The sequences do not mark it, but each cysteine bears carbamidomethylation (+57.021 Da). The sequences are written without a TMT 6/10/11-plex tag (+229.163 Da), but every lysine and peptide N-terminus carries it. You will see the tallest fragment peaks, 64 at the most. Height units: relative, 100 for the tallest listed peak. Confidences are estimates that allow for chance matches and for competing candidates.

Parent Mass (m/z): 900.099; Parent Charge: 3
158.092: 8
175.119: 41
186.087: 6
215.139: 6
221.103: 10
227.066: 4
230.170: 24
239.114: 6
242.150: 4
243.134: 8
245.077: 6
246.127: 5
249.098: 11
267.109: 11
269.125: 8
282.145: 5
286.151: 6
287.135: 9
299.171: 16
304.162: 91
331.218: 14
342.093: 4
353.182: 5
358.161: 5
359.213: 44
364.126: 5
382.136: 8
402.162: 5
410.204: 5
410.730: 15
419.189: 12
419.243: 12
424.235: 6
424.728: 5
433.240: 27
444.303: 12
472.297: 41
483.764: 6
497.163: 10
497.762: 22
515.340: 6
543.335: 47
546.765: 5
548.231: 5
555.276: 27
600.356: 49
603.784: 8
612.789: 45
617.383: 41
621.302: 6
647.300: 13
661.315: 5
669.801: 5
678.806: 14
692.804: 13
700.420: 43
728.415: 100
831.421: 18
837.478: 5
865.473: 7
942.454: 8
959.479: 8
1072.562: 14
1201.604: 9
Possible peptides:
* ELAGQHEDDCLELQGLLEDER (confidence 0.99)
Matched intensity: 85%
Cleavages seen: 19 of 20
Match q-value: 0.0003
Source protein: Coiled-coil domain containing 136 (Ccdc136, D4AAR7)
Location: 189-209
Organism: Rattus norvegicus
Neutral mass: 2697.275 Da
Ion assignments:
158.092: 8 <y1-NH3>
175.119: 41 <y1>
186.087: 6 <internal GQ>
215.139: 6 <internal LE-CO>
221.103: 10 <?>
227.066: 4 <internal ED-H2O>
230.170: 24 <intact tag>
239.114: 6 <internal HE-CO>
242.150: 4 <internal LQ>
243.134: 8 <internal LE>
245.077: 6 <internal ED>
246.127: 5 <?>
249.098: 11 <internal HE-H2O>
267.109: 11 <internal HE>
269.125: 8 <?>
282.145: 5 <?>
286.151: 6 <y2-H2O>
287.135: 9 <y2-NH3>
299.171: 16 <internal LQG>
304.162: 91 <y2>
331.218: 14 <a1>
342.093: 4 <?>
353.182: 5 <?>
358.161: 5 <internal LED>
359.213: 44 <b1>
364.126: 5 <internal HED-H2O>
382.136: 8 <internal HED>
402.162: 5 <y3-NH3>
410.204: 5 <?>
410.730: 15 <?>
419.189: 12 <y3>
419.243: 12 <?>
424.235: 6 <b6-H2O(2+)>
424.728: 5 <b6-NH3(2+)>
433.240: 27 <b6(2+)>
444.303: 12 <a2>
472.297: 41 <b2>
483.764: 6 <?>
497.163: 10 <internal HEDD>
497.762: 22 <b7(2+)>
515.340: 6 <a3>
543.335: 47 <b3>
546.765: 5 <b8-NH3(2+)>
548.231: 5 <y4>
555.276: 27 <b8(2+)>
600.356: 49 <b4>
603.784: 8 <b9-H2O(2+)>
612.789: 45 <b9(2+)>
617.383: 41 <?>
621.302: 6 <?>
647.300: 13 <?>
661.315: 5 <y5>
669.801: 5 <?>
678.806: 14 <?>
692.804: 13 <b10(2+)>
700.420: 43 <a5>
728.415: 100 <b5>
831.421: 18 <y7>
837.478: 5 <a6>
865.473: 7 <b6>
942.454: 8 <y8-NH3>
959.479: 8 <y8>
1072.562: 14 <y9>
1201.604: 9 <y10>

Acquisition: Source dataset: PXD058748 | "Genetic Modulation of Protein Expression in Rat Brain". The sample material stems from Rattus norvegicus. The sample: material: whole brain. Proteins were subjected to digestion with trypsin. Measured on Orbitrap Fusion (HCD).